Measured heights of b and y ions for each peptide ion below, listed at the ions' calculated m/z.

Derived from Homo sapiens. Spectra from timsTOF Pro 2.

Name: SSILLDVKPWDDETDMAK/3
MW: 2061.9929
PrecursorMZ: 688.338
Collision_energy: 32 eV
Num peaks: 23
288.1554 211 b3
349.1904 113 y3
401.2395 409 b4
464.2173 158 y4
514.3235 256 b5
565.2650 167 y5
604.2504 197 y10^2+
629.3505 246 b6
668.2979 280 y11^2+
694.3076 148 y6
717.8321 150 y12^2+
728.4189 199 b7
775.3456 908 y13^2+
809.3345 108 y7
831.8876 999 y14^2+
888.4296 831 y15^2+
924.3615 192 y8
944.9717 297 y16^2+
988.4877 192 y17^2+
1110.4408 104 y9
1139.6459 69 b10
1207.4935 155 y10
1335.5885 91 y11

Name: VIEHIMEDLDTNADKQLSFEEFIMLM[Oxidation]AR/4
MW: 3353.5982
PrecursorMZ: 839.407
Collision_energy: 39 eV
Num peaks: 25
319.1617 377 y5^2+
393.1915 305 y3
506.2755 284 y4
592.3453 155 b5
637.3160 999 y5
648.8107 383 b11^2+
723.3858 377 b6
750.4001 536 y6
751.8727 344 y12^2+
852.4284 182 b7
897.4685 308 y7
926.9409 260 b16^2+
967.4553 260 b8
972.9815 497 y16^2+
983.4830 371 b17^2+
1026.5111 185 y8
1026.9989 395 b18^2+
1080.5269 33 y18^2+
1080.5394 299 b9
1165.0544 269 b20^2+
1195.5664 356 b10
1229.5758 443 b21^2+
1302.6221 347 y10
1303.1100 338 b22^2+
1410.6570 194 b12

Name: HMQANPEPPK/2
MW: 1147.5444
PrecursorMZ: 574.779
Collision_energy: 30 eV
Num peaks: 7
341.2183 999 y3
397.1653 881 b3
582.2453 999 b5
808.3406 944 b7
880.4523 908 y8
1002.4462 663 b9
1011.4928 372 y9